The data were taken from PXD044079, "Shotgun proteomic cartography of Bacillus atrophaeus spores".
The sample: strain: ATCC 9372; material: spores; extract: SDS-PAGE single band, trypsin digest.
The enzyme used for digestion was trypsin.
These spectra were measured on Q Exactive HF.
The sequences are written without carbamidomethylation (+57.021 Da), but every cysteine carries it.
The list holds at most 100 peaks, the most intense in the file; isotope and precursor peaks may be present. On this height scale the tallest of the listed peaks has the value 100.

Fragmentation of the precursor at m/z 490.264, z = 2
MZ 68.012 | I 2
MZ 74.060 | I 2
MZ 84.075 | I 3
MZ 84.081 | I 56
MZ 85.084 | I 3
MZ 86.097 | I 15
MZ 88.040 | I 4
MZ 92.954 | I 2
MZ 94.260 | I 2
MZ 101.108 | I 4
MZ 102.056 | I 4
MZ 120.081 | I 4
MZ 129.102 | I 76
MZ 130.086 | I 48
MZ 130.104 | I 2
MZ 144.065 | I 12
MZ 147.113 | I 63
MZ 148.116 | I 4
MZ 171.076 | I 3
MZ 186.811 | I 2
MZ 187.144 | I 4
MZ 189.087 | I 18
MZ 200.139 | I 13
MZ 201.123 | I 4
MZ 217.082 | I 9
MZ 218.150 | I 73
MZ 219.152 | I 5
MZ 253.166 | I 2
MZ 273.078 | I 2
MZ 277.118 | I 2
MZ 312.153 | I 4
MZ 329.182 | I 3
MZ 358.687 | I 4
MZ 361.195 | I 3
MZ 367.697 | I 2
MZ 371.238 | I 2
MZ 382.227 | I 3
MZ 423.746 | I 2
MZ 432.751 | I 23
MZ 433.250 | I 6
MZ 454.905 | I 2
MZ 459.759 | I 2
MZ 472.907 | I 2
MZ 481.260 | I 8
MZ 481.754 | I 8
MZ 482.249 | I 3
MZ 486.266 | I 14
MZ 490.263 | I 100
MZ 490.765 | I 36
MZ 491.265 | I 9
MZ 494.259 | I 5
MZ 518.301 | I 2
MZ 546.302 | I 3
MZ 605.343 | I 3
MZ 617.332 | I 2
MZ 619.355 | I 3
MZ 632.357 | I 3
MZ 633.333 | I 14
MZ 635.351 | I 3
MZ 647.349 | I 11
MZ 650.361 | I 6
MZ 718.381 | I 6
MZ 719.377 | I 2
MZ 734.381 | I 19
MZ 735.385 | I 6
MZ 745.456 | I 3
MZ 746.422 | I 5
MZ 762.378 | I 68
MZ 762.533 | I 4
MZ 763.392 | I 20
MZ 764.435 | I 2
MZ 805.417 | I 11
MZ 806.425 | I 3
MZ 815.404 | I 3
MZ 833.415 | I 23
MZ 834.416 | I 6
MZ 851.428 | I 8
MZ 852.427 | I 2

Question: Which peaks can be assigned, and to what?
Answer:
147.113	y1 +K
218.150	y2 +A
494.259	y4 +FE
650.361	y5 +R
382.227	y6^2 +L
432.751	y7^2 +T
217.082	b2 +DT
486.266	b4 +LR
633.333	b5 +F
762.378	b6 +E
833.415	b7 +A
129.102	y1-H2O
130.086	y1-NH3
200.139	y2-H2O
201.123	y2-NH3
329.182	y3-H2O
632.357	y5-H2O
746.422	y6-NH3
423.746	y7-H2O^2
312.153	b3-H2O
815.404	b7-H2O
88.040	a1
189.087	a2
605.343	a5
734.381	a6
805.417	a7
481.260	precursor-H2O^2
481.754	precursor-NH3^2
490.263	precursor^2
277.118	internal-FE
371.238	internal-TLR
546.302	internal-LRFE
74.060	Imm-T
84.081	Imm-K-NH3
86.097	Imm-L/I
101.108	Imm-K
102.056	Imm-E
120.081	Imm-F
85.084	Imm-K-NH3+i
130.104	y1-H2O+i
148.116	y1+i
219.152	y2+i
433.250	y7^2+i
490.765	precursor^2+i
491.265	precursor^2+2i
735.385	a6+i
806.425	a7+i
834.416	b7+i

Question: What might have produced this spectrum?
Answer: DTLRFEAK
Assignment confidence: 0.99
Close rivals: none in contention

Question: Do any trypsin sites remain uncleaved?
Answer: Number missed: 1, directly after R4.

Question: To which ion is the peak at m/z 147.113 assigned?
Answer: The ion y1 gives the peak at m/z 147.113; it corresponds to the last residue (K), charge 1+.

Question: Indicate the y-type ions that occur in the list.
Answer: y1, y2, y4, y5, y6 and y7.

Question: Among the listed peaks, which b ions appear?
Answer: b2, b4, b5, b6 and b7.